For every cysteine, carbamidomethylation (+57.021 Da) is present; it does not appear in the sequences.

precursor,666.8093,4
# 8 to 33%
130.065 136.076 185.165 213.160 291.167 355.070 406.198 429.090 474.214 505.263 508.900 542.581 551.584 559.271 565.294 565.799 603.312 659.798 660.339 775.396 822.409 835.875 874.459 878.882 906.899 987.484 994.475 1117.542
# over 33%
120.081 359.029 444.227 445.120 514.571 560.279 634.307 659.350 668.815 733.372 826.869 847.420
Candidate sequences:
  LHDEDHTVVASNN(-17.03)GPTFNVEVDGSK | 25%
  LHDEDHTVVASN(-17.03)NGPTFNVEVDGSK | 10%
The fragments leave the site open.
Precursor neutral mass: 2663.208 Da
Fragment annotation under the best match: {"y3": 291.167, "y4": 406.198, "y5": 505.263, "y6": 634.307, "y7": 733.372, "y8": 847.420, "y9": 994.475, "b8²⁺": 474.214, "b10": 1117.542, "b10²⁺": 559.271, "b12²⁺": 659.798, "b16²⁺": 835.875, "b16-H2O²⁺": 826.869, "imm. F": 120.081}

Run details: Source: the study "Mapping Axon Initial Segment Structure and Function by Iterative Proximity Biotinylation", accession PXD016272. The sample analysed here came from Rattus norvegicus. Experimental condition: strain: Sprague-Dawley; material: primary hippocampal neurons; extract: streptavidin pull-down of biotinylated proteins. Protease: trypsin. Fragmentation was carried out by HCD.